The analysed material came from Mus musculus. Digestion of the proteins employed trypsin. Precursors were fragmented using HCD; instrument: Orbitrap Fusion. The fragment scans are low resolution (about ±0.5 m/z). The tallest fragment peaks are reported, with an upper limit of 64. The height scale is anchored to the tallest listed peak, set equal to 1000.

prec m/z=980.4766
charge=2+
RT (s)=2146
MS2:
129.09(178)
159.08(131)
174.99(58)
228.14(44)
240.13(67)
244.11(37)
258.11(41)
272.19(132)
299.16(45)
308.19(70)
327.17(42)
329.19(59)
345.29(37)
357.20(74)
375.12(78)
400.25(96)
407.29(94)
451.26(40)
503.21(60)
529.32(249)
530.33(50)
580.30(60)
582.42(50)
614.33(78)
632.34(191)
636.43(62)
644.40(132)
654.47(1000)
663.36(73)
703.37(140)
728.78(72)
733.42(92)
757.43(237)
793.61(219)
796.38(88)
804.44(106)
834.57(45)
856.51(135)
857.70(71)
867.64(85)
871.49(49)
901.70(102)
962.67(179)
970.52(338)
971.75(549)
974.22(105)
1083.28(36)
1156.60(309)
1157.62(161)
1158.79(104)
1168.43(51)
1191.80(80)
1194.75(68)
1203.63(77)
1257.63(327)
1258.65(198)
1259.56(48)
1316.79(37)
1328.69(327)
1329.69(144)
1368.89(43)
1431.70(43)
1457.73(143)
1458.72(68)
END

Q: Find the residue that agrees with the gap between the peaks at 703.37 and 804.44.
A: The interval measures 101.07 and matches threonine (T), residue mass 101.05.

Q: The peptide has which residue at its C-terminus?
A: It is arginine (R).

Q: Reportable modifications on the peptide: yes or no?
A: No, there is none to report.

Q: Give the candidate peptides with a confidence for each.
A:
1) ASSEKEATWNVLDEQPR (0.99)

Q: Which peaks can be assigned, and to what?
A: 228.14 = b3-H2O, 272.19 = y2, 357.20 = b4-H2O, 375.12 = b4, 400.25 = y3, 503.21 = b5, 529.32 = y4, 530.33 = y4+i, 614.33 = b6-H2O, 632.34 = b6, 644.40 = y5, 703.37 = b7, 757.43 = y6, 793.61 = y13^2, 804.44 = b8, 856.51 = y7, 857.70 = y7+i, 901.70 = y15^2, 970.52 = y8, 971.75 = p-H2O^2, 1156.60 = y9, 1157.62 = y9+i, 1203.63 = b11, 1257.63 = y10, 1258.65 = y10+i, 1316.79 = b12, 1328.69 = y11, 1329.69 = y11+i, 1431.70 = b13, 1457.73 = y12, 1458.72 = y12+i

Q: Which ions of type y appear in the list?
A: y2, y3, y4, y5, y6, y7, y8, y9, y10, y11, y12, y13 and y15.

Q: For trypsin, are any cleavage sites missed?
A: Yes, 1: after K5.

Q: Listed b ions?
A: b4, b5, b6, b7, b8, b11, b12 and b13.

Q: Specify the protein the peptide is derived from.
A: Centrosomal protein of 131 kDa (Cep131, Q62036), residues 118 to 134.